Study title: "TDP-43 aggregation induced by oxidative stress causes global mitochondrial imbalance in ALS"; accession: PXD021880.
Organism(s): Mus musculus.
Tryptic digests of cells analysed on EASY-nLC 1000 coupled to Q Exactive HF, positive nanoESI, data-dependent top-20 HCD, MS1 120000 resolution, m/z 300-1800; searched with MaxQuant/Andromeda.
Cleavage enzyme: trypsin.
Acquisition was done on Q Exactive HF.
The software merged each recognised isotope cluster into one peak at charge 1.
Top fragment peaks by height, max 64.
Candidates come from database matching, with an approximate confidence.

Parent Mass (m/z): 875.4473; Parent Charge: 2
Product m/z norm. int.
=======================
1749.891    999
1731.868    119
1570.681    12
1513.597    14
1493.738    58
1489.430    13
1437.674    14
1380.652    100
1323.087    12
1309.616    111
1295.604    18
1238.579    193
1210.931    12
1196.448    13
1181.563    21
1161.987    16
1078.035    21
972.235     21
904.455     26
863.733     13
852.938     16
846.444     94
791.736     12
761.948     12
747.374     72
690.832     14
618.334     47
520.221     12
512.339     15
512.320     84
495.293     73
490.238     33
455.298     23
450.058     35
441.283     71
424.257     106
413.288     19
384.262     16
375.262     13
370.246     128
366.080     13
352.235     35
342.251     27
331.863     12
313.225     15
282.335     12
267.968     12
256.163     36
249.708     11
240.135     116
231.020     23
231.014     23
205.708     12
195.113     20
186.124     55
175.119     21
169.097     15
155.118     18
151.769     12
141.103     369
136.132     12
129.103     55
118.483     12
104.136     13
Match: K(cam)ALAAGGYDVEKNNSR
Match confidence: 0.45
Could also be: (cam)-KALAAGGYDVEKNNSR 0.45
Too few site-determining ions to place the modification firmly.
Measured neutral mass: 1748.880 Da
Explained peaks (top candidate): y1 = 175.119, b2-17 = 240.135, a3 = 342.251, b3-18 = 352.235, b3 = 370.246, a4 = 413.288, b4-17 = 424.257, b4 = 441.283, y4 = 490.238, b5-17 = 495.293, b5 = 512.320, y5 = 618.334, y13^2 = 690.832, y6 = 747.374, y7 = 846.444, b9 = 904.455, y10 = 1181.563, y11 = 1238.579, y12 = 1309.616, y13 = 1380.652, y14 = 1493.738, p = 1749.891